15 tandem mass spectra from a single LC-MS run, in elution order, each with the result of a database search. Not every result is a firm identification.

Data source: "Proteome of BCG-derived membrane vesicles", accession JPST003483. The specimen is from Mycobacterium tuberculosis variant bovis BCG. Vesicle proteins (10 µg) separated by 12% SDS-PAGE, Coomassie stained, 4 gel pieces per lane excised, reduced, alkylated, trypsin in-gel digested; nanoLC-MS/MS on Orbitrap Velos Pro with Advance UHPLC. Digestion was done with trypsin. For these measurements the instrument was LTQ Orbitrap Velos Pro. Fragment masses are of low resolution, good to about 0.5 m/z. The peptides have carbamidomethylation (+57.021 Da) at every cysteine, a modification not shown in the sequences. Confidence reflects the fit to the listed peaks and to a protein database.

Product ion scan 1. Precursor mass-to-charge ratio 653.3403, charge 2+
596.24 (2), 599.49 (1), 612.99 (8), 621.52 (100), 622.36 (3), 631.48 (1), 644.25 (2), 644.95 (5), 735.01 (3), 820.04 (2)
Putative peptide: unassigned
Neutral mass: 1304.666 Da

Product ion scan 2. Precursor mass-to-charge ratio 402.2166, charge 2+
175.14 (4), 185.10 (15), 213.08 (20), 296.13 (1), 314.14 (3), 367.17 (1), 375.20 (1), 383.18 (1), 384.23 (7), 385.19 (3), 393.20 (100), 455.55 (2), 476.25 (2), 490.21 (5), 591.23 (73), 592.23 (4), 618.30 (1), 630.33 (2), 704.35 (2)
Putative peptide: VLTDAER (almost certain, 99%)
Elemental formula: C33H58N10O13 | Precursor mass error: +0.2 ppm | Cleavages seen: 5 of 6 | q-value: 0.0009 | Neutral mass: 802.419 Da | Order taken from the database: A5-E6
Interpreted peaks: 393.20 prec-H2O++, 591.23 y5+, 213.08 b2+, 185.10 a2+, 490.21 y4+, 592.23 y5+ isotope, 175.14 y1+, 314.14 b3+, 704.35 y6+, 375.20 y3+, 296.13 b3-H2O+

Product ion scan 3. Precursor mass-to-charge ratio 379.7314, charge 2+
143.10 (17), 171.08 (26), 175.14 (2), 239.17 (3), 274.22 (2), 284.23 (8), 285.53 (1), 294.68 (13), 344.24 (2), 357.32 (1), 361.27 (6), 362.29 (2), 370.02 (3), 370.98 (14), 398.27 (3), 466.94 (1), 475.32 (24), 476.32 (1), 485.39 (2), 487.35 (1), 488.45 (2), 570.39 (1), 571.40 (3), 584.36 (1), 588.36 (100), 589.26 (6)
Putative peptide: AVLNSVR (almost certain, 99%)
Elemental formula: C32H59N11O10 | Precursor mass error: +4.8 ppm | Cleavages seen: 5 of 6 | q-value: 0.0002 | Neutral mass: 757.448 Da | Order taken from the database: A1-V2
Interpreted peaks: 588.36 y5+, 171.08 b2+, 475.32 y4+, 143.10 a2+, 370.98 prec-H2O++, 294.68 y5++, 284.23 b3+, 589.26 y5+ isotope, 361.27 y3+, 571.40 y5-NH3+, 398.27 b4+, 274.22 y2+, 175.14 y1+, 362.29 y3+ isotope, 584.36 b6+, 476.32 y4+ isotope

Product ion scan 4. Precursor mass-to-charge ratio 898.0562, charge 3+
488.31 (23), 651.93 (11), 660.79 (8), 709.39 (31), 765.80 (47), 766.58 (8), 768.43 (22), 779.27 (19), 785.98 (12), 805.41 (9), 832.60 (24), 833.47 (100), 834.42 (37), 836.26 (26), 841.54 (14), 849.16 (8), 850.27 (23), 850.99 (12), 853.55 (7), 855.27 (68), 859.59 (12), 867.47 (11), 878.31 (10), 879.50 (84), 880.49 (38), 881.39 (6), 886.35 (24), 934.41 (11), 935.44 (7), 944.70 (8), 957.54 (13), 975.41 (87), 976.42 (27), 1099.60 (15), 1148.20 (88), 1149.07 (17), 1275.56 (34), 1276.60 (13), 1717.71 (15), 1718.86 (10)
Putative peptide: (+42.01)-SGPNPPGREPDEPESEPVSDTGDER (highly likely, 90%)
Elemental formula: C109H166N32O48 | Precursor mass error: -2.4 ppm | Cleavages seen: 11 of 24 | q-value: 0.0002 | Neutral mass: 2691.147 Da | Order taken from the database: P3-N4, P6-R8, P10-E12, E14-E16, S19-R25
Interpreted peaks: 1148.20 y21++, 975.41 y9+, 879.50 y16++, 855.27 y24+++, 765.80 y21+++, 1275.56 b12+, 709.39 y13++, 976.42 y9+ isotope, 836.26 y23+++, 850.27 b16-H2O++, 488.31 y9++, 779.27 y7+, 1717.71 b16+, 1099.60 y20++, 957.54 b18++, 1276.60 b12+ isotope, 859.59 b16++, 785.98 b15-H2O++, 934.41 b9+, 651.93 y12-H2O++, 878.31 y8+, 1718.86 b16+ isotope, 805.41 b8+, 944.70 y17++, 660.79 y12++

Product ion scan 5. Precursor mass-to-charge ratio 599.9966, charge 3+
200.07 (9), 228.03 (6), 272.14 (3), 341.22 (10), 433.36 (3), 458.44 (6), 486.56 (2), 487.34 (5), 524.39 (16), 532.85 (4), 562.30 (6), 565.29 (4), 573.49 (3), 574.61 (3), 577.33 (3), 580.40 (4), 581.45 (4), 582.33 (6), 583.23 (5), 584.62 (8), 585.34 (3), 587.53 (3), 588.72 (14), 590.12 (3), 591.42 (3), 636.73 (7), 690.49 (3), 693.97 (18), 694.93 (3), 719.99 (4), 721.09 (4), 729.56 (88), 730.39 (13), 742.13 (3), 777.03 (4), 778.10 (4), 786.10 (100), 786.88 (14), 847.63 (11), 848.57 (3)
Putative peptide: NLIANAIDHAEHKPVR (highly likely, 90%)
Elemental formula: C78H128N26O23 | Precursor mass error: +1.9 ppm | Cleavages seen: 4 of 15 | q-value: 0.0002 | Neutral mass: 1796.968 Da | Order taken from the database: N1-L2, N5-D8, H9-R16
Interpreted peaks: 786.10 y14++, 729.56 y13++, 693.97 y12++, 524.39 y14+++, 341.22 b3+, 200.07 a2+, 228.03 b2+, 487.34 y8++, 580.40 b6-NH3+

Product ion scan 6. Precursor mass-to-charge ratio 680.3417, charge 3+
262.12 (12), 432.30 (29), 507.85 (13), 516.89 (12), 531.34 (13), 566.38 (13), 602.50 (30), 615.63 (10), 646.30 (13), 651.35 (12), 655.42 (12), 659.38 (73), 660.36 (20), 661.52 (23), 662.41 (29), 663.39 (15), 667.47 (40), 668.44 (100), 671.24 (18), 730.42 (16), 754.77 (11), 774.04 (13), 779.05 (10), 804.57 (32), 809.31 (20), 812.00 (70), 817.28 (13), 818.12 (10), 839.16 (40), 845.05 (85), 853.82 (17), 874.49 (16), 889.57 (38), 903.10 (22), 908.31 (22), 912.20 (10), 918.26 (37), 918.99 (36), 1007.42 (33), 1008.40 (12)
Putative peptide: DTQSDYVVVGTGSAGAVVASR (almost certain, 99%)
Elemental formula: C85H139N25O33 | Precursor mass error: +3.2 ppm | Cleavages seen: 12 of 20 | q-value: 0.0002 | Neutral mass: 2038.003 Da | Order taken from the database: D1-T2, Q3-V7, G10-T11, G12-S13, S20-R21
Interpreted peaks: 845.05 b18-H2O++, 659.38 y7+, 889.57 b19++, 1007.42 b9+, 804.57 y17++ or b17++, 602.50 y6+, 432.30 y4+, 903.10 y19-H2O++, 908.31 b8+, 660.36 y7+ isotope, 809.31 b7+, 853.82 b18++, 730.42 y8+, 874.49 y10+, 566.38 y13++, 507.85 y12-H2O++, 531.34 y5+, 646.30 b13-H2O++, 262.12 y2+, 516.89 y12++, 1008.40 b9+ isotope, 655.42 b13++, 754.77 b16++, 912.20 y19++

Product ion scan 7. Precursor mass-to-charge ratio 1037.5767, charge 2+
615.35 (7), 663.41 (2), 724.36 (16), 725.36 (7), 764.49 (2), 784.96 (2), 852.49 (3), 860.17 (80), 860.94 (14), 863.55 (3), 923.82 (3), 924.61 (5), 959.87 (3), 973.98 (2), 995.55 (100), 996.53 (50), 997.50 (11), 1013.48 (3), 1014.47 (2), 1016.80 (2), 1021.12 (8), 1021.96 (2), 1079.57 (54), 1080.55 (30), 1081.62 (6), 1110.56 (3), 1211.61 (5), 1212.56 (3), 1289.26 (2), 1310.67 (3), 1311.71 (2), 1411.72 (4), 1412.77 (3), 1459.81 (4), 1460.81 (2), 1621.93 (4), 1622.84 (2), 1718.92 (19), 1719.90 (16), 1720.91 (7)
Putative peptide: GVAKPPITVTDPPADVVIER (almost certain, 99%)
Elemental formula: C93H156N24O29 | Precursor mass error: -3.9 ppm | Cleavages seen: 8 of 19 | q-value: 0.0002 | Neutral mass: 2073.139 Da | Order taken from the database: G1-K4, P6-I7, P12-D15, V16-R20
Interpreted peaks: 995.55 y9+, 860.17 y16++, 1079.57 b11+, 996.53 y9+ isotope, 1080.55 b11+ isotope, 1718.92 y16+, 1719.90 y16+ isotope, 615.35 y5+, 1211.61 y11+, 1411.72 y13+, 1459.81 b15+, 1621.93 y15+, 1310.67 y12+, 1212.56 y11+ isotope, 863.55 b9+, 1110.56 y10+, 1412.77 y13+ isotope, 1460.81 b15+ isotope, 1311.71 y12+ isotope, 1622.84 y15+ isotope, 663.41 b7+, 764.49 b8+

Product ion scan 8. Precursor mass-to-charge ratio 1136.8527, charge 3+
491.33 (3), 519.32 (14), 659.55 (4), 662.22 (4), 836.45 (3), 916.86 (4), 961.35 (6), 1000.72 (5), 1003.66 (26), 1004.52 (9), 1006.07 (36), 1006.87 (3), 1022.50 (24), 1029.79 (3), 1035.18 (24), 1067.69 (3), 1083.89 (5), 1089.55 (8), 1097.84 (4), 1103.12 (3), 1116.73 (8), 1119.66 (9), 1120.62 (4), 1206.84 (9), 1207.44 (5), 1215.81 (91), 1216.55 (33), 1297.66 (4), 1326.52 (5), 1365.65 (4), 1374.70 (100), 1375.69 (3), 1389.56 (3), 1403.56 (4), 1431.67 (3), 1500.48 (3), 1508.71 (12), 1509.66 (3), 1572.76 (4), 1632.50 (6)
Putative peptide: (+42.01)-TYSPGNPGYPQAQPAGSYGGVTPSFAHADEGASK (highly likely, 90%)
Elemental formula: C150H214N40O52 | Precursor mass error: +0.9 ppm | Cleavages seen: 12 of 33 | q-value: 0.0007 | Neutral mass: 3407.536 Da | Order taken from the database: P4-N6, P7-Y9, P10-Q11, A15-V21, S24-K34
Interpreted peaks: 1215.81 y25++, 1006.07 y31+++, 1216.55 y12+, 1003.66 y21++, 1035.18 y32+++, 1119.66 y11+, 1206.84 y25-H2O++, 1089.55 y33+++, 961.35 b9-H2O+, 659.55 y13++, 1120.62 y11+ isotope, 1403.56 b13+, 662.22 b6+, 1067.69 y22++, 1103.12 y23++, 1500.48 b14+

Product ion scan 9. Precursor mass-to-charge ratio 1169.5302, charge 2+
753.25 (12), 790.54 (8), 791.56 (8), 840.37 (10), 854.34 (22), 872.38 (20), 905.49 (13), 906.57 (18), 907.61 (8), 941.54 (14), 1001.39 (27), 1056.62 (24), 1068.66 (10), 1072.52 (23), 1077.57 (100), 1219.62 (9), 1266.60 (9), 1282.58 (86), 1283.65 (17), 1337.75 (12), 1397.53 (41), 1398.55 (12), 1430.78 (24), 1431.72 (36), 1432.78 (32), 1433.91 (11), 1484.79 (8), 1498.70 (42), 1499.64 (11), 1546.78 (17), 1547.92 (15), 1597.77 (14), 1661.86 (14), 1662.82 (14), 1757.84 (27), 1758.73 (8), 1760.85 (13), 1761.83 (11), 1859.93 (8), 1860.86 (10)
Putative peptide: LAPDAICVTDPLAFTGCGCDGK (almost certain, 99%)
Elemental formula: C98H156N26O34S3 | Precursor mass error: +0.8 ppm | Cleavages seen: 11 of 21 | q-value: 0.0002 | Neutral mass: 2337.046 Da | Order taken from the database: L1-A2, P3-I6, P11-L12, G16-G18, C19-K22
Interpreted peaks: 1077.57 y20++, 1282.58 y12+, 1498.70 y14+, 1397.53 y13+, 1757.84 y16+, 1001.39 y9+, 1056.62 b10+, 1072.52 y10+, 854.34 y8+, 1283.65 y12+ isotope, 941.54 b9+, 1597.77 y15+, 1398.55 y13+ isotope, 1337.75 b13+, 753.25 y7+, 1499.64 y14+ isotope, 840.37 b8+, 1860.86 b18+ isotope, 1068.66 y20-H2O++, 1266.60 b12+, 1758.73 y16+ isotope, 1859.93 b18+, 790.54 y15-H2O++, 1484.79 b14+

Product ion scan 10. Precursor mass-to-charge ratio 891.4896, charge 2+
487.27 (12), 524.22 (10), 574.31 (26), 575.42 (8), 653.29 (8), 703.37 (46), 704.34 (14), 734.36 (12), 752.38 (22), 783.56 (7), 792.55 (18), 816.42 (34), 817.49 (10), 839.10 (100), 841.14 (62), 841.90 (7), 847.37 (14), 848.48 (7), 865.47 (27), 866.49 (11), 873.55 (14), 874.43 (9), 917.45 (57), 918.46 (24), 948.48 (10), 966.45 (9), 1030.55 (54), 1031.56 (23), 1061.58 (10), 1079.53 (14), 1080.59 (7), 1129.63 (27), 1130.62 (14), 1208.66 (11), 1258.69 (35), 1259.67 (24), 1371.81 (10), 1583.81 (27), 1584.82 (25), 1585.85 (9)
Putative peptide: TPPDIEVLTLESGVGVR (almost certain, 99%)
Elemental formula: C78H132N20O27 | Precursor mass error: +4.2 ppm | Cleavages seen: 11 of 16 | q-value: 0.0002 | Neutral mass: 1780.965 Da | Order taken from the database: P3-D4, G13-R17
Interpreted peaks: 841.14 y16++, 917.45 y9+, 1030.55 y10+, 703.37 y7+, 1258.69 y12+, 816.42 y8+, 865.47 b8+, 1583.81 y15+, 1129.63 y11+, 574.31 y6+, 1584.82 y15+ isotope, 1259.67 y12+ isotope, 918.46 y9+ isotope, 1031.56 y10+ isotope, 752.38 b7+, 792.55 y15++, 1130.62 y11+ isotope, 847.37 b8-H2O+, 1079.53 b10+, 704.34 y7+ isotope, 487.27 y5+, 734.36 b7-H2O+, 866.49 b8+ isotope, 1208.66 b11+, 817.49 y8+ isotope, 1371.81 y13+, 1061.58 b10-H2O+, 948.48 b9-H2O+, 524.22 b5+, 966.45 b9+, 653.29 b6+, 575.42 y6+ isotope, 1080.59 b10+ isotope, 783.56 y15-H2O++, 848.48 b8-H2O+ isotope

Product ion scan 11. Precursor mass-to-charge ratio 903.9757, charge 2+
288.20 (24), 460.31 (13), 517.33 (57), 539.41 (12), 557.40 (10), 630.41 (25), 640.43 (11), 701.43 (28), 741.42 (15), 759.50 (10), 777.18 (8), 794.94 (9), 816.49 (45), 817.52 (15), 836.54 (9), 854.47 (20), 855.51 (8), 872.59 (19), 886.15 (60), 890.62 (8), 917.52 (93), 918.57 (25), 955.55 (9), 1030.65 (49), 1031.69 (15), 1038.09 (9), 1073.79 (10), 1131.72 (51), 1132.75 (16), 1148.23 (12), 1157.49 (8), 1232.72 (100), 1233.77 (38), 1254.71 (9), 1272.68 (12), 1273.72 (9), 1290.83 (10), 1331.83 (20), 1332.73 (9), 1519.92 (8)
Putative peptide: LSSSTVTTLTDALGGDIR (almost certain, 99%)
Elemental formula: C75H131N21O30 | Precursor mass error: -0.1 ppm | Cleavages seen: 10 of 17 | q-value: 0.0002 | Neutral mass: 1805.937 Da | Order taken from the database: L1-T5, G15-R18
Interpreted peaks: 1232.72 y12+, 917.52 y9+, 517.33 y5+, 1131.72 y11+, 1030.65 y10+, 816.49 y8+, 1233.77 y12+ isotope, 701.43 y7+, 918.57 y9+ isotope, 630.41 y6+, 288.20 b3+ or y2+, 1331.83 y13+, 872.59 b9-H2O+, 1132.75 y11+ isotope, 1031.69 y10+ isotope, 817.52 y8+ isotope, 460.31 y4+, 1272.68 b13-H2O+, 557.40 b6-H2O+ or y11-H2O++, 759.50 b8-H2O+, 1290.83 b13+, 794.94 y16-H2O++, 1273.72 b13-H2O+ isotope, 1332.73 y13+ isotope, 890.62 b9+

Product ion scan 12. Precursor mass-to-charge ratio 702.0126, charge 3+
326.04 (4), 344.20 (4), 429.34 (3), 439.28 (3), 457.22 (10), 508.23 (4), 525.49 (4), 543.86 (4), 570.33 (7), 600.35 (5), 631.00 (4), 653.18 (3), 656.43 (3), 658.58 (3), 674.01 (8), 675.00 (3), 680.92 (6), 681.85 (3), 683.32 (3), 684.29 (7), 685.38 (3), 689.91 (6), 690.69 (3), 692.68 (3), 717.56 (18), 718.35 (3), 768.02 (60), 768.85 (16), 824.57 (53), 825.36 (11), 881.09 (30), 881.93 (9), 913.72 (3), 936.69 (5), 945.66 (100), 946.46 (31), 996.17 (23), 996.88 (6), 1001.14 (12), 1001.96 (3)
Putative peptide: ITELITSFIEECCPHVR (almost certain, 99%)
Elemental formula: C91H146N24O29S2 | Precursor mass error: +1.5 ppm | Cleavages seen: 10 of 16 | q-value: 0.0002 | Neutral mass: 2103.016 Da | Order taken from the database: E10-C13, P14-R17
Interpreted peaks: 945.66 y15++, 768.02 y12++, 824.57 y13++, 881.09 y14++, 996.17 y16++, 717.56 y11++, 457.22 b4+, 674.01 y10++, 570.33 b5+, 600.35 y9++, 508.23 y4+, 344.20 b3+, 543.86 y8++, 439.28 b4-H2O+

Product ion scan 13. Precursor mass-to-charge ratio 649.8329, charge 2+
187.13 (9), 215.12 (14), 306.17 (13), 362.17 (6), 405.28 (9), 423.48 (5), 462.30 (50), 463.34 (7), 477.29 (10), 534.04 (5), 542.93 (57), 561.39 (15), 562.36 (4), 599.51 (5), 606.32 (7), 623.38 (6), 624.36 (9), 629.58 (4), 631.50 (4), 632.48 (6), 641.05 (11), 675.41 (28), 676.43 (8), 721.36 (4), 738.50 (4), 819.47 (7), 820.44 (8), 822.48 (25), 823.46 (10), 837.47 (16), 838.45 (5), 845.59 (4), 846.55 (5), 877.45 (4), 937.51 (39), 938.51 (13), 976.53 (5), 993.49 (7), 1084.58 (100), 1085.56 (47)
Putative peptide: TLFDFNVGVMR (almost certain, 99%)
Elemental formula: C59H91N15O16S | Precursor mass error: +1.8 ppm | Cleavages seen: 9 of 10 | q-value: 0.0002 | Neutral mass: 1297.651 Da | Order taken from the database: M10-R11
Interpreted peaks: 1084.58 y9+, 542.93 y9++, 462.30 y4+, 1085.56 y9+ isotope, 937.51 y8+, 675.41 y6+, 822.48 y7+, 837.47 b7+, 561.39 y5+, 215.12 b2+, 938.51 y8+ isotope, 306.17 y2+, 641.05 prec-H2O++, 823.46 y7+ isotope, 477.29 b4+, 405.28 y3+, 187.13 a2+, 624.36 b5+, 820.44 b7-NH3+, 676.43 y6+ isotope, 993.49 b9+, 463.34 y4+ isotope, 606.32 b5-H2O+, 819.47 b7-H2O+, 362.17 b3+, 838.45 b7+ isotope, 976.53 b9-NH3+, 599.51 y10++, 721.36 b6-NH3+, 877.45 b8-NH3+, 562.36 y5+ isotope, 738.50 b6+

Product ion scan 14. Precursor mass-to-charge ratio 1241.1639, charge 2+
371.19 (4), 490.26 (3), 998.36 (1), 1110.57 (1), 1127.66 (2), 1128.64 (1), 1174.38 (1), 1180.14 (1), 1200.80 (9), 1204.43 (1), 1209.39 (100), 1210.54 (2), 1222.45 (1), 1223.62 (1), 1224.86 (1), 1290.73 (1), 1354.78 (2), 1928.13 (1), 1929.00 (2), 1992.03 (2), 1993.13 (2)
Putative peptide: RVDPTNVM(+15.99)ALAAVPLQALDDLSR (about even, 60%) / other (about even, 40%)
Neutral mass: 2480.313 Da
Interpreted peaks: 371.19 b3+, 490.26 y4+, 1127.66 y10+, 1993.13 b19+ isotope, 1992.03 b19+, 1354.78 b13+, 1128.64 y10+ isotope, 1110.57 y10-NH3+

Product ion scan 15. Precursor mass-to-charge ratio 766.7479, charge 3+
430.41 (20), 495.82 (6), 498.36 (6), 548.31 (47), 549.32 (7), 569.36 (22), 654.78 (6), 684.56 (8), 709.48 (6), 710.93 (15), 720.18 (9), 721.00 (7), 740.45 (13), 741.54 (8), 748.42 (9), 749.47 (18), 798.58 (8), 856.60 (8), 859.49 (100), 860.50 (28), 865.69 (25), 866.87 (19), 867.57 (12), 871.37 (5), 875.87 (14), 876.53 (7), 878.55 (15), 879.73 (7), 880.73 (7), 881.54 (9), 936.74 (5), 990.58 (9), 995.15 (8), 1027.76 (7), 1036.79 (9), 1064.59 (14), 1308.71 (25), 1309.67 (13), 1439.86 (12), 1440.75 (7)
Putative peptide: LLAEAAPVLWDEMPTLPLYR (highly likely, 90%)
Elemental formula: C108H168N24O29S | Precursor mass error: +3.9 ppm | Cleavages seen: 9 of 19 | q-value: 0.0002 | Neutral mass: 2297.222 Da | Order taken from the database: A3-E4, P7-L9, D11-E12, P14-L16, P17-R20
Interpreted peaks: 859.49 y7+, 548.31 y4+, 865.69 y14++, 1308.71 b12+, 569.36 b6+, 430.41 y7++, 878.55 b9+, 710.93 y11++, 1064.59 b10+, 875.87 b16++, 1309.67 b12+ isotope, 1439.86 b13+, 990.58 y8+, 748.42 b8-NH3+, 1036.79 y18++, 856.60 y14-H2O++, 549.32 y4+ isotope, 1027.76 y18-H2O++, 1440.75 b13+ isotope, 879.73 b9+ isotope, 495.82 y8++, 498.36 b5+, 654.78 b12++, 936.74 y16++